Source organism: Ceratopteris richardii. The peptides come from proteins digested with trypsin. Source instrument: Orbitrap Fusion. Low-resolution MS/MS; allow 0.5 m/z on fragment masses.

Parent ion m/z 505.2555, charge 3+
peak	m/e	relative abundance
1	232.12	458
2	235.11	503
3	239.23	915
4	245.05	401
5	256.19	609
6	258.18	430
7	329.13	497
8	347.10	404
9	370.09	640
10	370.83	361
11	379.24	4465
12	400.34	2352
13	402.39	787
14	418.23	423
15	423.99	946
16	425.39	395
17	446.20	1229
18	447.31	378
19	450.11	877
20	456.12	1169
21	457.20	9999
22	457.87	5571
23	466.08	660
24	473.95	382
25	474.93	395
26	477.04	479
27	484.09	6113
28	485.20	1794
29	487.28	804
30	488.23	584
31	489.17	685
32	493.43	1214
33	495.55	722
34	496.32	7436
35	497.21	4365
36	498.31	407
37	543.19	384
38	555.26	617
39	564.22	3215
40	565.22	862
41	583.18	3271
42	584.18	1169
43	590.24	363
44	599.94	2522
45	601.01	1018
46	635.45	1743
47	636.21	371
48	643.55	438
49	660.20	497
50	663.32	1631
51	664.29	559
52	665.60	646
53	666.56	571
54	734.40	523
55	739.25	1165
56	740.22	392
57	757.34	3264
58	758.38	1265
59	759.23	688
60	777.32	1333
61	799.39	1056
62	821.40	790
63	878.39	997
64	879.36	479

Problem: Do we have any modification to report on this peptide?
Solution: Nope.

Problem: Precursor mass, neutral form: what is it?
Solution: It comes to 1512.745 Da, via (m/z − 1.00728) × 3.

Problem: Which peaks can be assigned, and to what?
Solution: y9²⁺ or b6²⁺ (379.24); y12³⁺ (400.34); y13³⁺ (423.99); b8²⁺ (456.12); y10²⁺ (457.20); y5 (489.17); b5-H2O (583.18); b5-H2O M+1 (584.18); y12²⁺ (599.94); y13²⁺ (635.45); y8 (660.20); b6-H2O or y9-H2O (739.25); y9 or b6 (757.34)

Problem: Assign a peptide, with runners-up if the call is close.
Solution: EDAWVRPGGGGGISR 99%